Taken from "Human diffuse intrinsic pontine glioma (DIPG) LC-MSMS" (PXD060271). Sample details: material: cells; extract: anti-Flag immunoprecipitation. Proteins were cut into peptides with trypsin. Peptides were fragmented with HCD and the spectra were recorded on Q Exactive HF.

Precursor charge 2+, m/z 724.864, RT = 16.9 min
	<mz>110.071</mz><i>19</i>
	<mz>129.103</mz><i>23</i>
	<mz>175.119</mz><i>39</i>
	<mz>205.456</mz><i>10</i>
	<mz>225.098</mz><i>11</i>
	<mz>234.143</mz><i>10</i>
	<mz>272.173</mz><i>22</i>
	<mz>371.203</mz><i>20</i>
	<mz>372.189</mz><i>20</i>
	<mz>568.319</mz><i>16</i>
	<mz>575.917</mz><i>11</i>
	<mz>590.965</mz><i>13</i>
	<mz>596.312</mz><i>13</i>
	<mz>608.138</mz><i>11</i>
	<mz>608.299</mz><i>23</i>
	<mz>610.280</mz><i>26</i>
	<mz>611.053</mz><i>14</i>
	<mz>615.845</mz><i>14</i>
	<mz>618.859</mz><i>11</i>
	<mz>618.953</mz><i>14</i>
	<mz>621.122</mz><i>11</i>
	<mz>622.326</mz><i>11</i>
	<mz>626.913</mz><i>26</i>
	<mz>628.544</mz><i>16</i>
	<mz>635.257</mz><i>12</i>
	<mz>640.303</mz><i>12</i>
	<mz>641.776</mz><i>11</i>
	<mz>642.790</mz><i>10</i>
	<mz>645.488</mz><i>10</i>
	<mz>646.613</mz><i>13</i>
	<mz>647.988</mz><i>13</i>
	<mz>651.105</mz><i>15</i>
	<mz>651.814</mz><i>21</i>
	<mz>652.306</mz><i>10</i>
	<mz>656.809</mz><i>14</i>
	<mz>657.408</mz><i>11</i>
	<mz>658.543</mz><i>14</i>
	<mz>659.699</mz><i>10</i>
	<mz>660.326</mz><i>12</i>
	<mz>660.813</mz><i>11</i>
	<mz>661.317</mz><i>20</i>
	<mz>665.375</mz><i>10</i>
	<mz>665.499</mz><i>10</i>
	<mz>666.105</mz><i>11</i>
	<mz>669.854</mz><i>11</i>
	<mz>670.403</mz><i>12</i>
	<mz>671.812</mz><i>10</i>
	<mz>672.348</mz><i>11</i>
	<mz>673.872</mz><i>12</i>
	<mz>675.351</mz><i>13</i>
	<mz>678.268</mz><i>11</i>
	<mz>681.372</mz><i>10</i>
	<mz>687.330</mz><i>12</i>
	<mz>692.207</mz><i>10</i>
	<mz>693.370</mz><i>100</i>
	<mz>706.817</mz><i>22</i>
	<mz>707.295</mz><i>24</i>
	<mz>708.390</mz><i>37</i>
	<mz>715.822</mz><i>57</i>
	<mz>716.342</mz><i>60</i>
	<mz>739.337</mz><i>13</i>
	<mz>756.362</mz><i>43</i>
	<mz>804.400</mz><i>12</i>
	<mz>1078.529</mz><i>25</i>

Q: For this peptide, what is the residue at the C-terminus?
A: K (lysine).

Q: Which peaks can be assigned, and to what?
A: y2 234.143, y3 371.203, y5 596.312, y6 693.370, y12++ 660.813, b4 372.189, b7 756.362, b10 1078.529, b11++ 608.299, b12++ 651.814, y1-H2O 129.103, y6-H2O 675.351, y7-NH3 804.400, y12-NH3++ 652.306, b7-NH3 739.337, prec-NH3++ 716.342, immonium H 110.071

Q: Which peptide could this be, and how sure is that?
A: KGADQQQPPQHSK [99%]

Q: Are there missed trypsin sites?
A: Missed cleavage count: 1; located after K1.

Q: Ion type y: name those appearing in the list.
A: y2, y3, y5, y6 and y12.

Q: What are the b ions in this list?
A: b4, b7, b10, b11 and b12.